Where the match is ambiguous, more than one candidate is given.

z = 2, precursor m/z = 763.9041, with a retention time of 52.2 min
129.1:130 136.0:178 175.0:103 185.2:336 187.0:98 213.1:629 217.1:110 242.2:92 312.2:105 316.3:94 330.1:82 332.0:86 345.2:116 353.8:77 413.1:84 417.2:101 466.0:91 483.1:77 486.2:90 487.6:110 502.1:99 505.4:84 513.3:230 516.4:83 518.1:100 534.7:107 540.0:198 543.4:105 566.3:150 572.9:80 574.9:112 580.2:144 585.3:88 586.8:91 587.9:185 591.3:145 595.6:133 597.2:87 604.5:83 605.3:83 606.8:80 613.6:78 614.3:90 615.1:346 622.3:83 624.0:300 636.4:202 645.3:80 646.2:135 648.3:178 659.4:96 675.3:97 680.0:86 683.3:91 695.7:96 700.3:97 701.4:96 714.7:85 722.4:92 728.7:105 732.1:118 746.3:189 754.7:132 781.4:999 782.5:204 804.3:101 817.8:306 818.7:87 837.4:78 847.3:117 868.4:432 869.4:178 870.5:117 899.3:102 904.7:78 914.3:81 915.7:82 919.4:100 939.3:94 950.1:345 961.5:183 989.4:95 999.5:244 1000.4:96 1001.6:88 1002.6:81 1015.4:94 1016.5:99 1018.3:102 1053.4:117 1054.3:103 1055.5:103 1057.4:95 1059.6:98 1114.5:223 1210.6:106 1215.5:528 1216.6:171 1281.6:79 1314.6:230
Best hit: LVVTDMSPGNPQLR
Confidence: firm, 99%
Also possible: none close
Mods: none
Elemental formula: C65H111N19O21S
Share of listed intensity explained: 35%
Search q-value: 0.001
Measured neutral mass: 1525.794 Da
Peaks accounted for: y1 175.0; y4 513.3; y7 781.4; y8 868.4; y9 999.5; y10 1114.5; y11 1215.5; y12 1314.6; b2 213.1; b3 312.2; b4 413.1; b6 659.4; b7 746.3; a2 185.2; y7 isotope 782.5; y8 isotope 869.4; y9 isotope 1000.4; y11 isotope 1216.6

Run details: Proteolysis was carried out with trypsin. How were the spectra acquired? On Orbitrap Fusion, using HCD. Fragment tolerance: 0.5 m/z.